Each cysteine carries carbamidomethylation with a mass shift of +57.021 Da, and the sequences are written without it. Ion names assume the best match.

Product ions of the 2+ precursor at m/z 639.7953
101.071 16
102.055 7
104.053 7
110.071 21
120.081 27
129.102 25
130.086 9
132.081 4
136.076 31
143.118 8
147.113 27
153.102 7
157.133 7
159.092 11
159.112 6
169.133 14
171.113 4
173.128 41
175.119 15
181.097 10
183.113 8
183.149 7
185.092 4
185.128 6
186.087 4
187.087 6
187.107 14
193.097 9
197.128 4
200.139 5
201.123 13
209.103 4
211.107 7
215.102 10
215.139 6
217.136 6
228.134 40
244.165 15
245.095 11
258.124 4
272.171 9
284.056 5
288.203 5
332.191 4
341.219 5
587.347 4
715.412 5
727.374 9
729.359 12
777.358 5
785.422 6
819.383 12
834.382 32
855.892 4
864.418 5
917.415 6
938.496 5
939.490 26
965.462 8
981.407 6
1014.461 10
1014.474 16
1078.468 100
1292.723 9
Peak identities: 147.113 = y1; 777.358 = y6; 834.382 = y7; 981.407 = y8; 1078.468 = y9; 201.123 = b2; 129.102 = y1-H2O; 130.086 = y1-NH3; 917.415 = y8-CH4SO; 1014.474 = y9-CH4SO; 183.113 = b2-H2O; 173.128 = a2; 102.055 = Imm-E; 104.053 = Imm-M; 159.092 = Imm-W
Proposed peptides: {"SLPM(ox)GPSEWMK": 0.99}
Chemical formula: C56H87N13O17S2 | Calculated mass: 1277.5784 Da | Error: -1.9 ppm | Bond coverage: 5 of 10 | Source protein: Retinol dehydrogenase 5 (11-cis/9-cis) (rdh5, F1RCW4) | Taxon: Danio rerio | Precursor neutral mass: 1277.576 Da

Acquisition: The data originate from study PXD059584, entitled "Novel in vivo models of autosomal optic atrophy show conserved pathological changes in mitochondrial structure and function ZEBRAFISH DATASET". Organism(s): Danio rerio. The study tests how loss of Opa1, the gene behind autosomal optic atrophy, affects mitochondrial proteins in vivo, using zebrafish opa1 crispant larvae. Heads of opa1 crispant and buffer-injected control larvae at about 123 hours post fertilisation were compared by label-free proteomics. Experimental condition: material: larval heads. The peptides come from proteins digested with trypsin. Measured on Q Exactive. The peak lists were processed by MaxQuant, which moves fragments of known charge to their 1+ m/z.